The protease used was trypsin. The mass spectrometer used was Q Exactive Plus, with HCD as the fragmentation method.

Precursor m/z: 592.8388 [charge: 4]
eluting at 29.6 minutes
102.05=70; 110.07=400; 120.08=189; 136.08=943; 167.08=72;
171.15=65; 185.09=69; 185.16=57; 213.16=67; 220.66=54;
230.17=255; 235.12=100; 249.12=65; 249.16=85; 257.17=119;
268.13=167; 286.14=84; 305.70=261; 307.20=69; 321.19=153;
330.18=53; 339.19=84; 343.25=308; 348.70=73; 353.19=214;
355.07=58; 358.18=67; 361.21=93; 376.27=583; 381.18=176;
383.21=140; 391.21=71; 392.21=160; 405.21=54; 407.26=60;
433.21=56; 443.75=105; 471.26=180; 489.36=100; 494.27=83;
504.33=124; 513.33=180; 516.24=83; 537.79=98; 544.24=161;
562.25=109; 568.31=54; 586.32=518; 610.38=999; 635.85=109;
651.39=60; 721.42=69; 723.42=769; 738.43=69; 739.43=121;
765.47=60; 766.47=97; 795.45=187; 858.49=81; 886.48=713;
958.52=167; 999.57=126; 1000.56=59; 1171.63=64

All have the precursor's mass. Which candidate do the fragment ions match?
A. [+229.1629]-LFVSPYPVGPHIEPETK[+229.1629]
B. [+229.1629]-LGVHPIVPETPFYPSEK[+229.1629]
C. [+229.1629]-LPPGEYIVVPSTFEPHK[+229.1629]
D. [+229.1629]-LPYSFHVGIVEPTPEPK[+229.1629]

C, peptide [+229.1629]-LPPGEYIVVPSTFEPHK[+229.1629]. Matches (b and y ions) = 2 for A, 2 for B, 17 for C and 2 for D.

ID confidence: 99%
Interpreted peaks: 376.27: y1 | 513.33: y2 | 257.17: y2²⁺ | 610.38: y3 | 305.70: y3²⁺ | 739.43: y4 | 443.75: y5²⁺ | 494.27: y6²⁺ | 537.79: y7²⁺ | 1171.63: y8 | 586.32: y8²⁺ | 391.21: y8³⁺ | 635.85: y9²⁺ | 343.25: b1 | 723.42: b5 | 886.48: b6 | 999.57: b7 | 721.42: y4-H2O | 361.21: y4-H2O²⁺ | 858.49: a6 | 167.08: internal PS-H2O | 185.09: internal PS | 185.16: internal IV-CO | 213.16: internal IV | 235.12: internal PH | 249.12: internal TF | 268.13: internal PST-H2O | 286.14: internal PST | 381.18: internal PPGE | 433.21: internal PSTF | 544.24: internal PPGEY | 562.25: internal PSTFE | 102.05: imm(E) | 110.07: imm(H) | 120.08: imm(F) | 136.08: imm(Y) | 230.17: whole tag